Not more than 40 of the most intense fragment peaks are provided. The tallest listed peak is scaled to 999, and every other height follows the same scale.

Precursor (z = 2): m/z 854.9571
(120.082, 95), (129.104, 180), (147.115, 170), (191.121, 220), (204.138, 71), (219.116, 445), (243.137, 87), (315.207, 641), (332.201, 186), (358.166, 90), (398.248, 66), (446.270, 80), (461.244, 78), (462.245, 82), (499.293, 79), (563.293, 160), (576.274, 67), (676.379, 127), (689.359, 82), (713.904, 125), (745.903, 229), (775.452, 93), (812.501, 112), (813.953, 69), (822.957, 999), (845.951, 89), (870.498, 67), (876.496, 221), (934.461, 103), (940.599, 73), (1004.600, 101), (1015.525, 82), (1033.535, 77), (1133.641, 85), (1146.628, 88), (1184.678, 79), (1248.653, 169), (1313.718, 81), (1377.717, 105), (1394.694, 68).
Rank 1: AFLEDEKTVITM(+15.99)PAK
Certainty: confident, 99%
Mods: oxidation on M12
Mass error: +14.2 ppm
Share of listed intensity explained: 91%
Backbone bonds with an ion: 12 of 14
Protein's organism: Carnobacterium maltaromaticum
Measured neutral mass: 1707.900 Da
Residues whose order the peaks leave open: A1-F2, P13-A14
Assignments: 120.08: immonium F, 129.10: y1-H2O, 147.12: y1, 191.12: a2, 219.12: b2, 243.14: LE internal, 315.21: y3, 332.20: b3, 358.17: LED internal, 398.25: y4-CH4SO, 461.24: b4, 462.25: y4, 499.29: y5-CH4SO, 563.29: y5, 576.27: b5, 676.38: y6, 689.36: y12 2+, 713.90: y13-CH4SO 2+, 745.90: y13 2+, 775.45: y7, 812.50: y8-CH4SO, 822.96: p-CH4SO 2+, 845.95: p-H2O 2+, 876.50: y8, 934.46: b8, 940.60: y9-CH4SO, 1004.60: y9, 1015.53: b9-H2O, 1033.54: b9, 1133.64: y10, 1146.63: b10, 1313.72: y12-CH4SO, 1377.72: y12, 1394.69: b12

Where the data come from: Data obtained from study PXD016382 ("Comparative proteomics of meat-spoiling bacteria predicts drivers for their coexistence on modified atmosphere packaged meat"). Recorded for this sample: material: bacterial cells; medium: meat simulation medium; time: exponential growth phase. Protein cleavage by trypsin. Instrument = Q Exactive HF-X; fragmentation = HCD.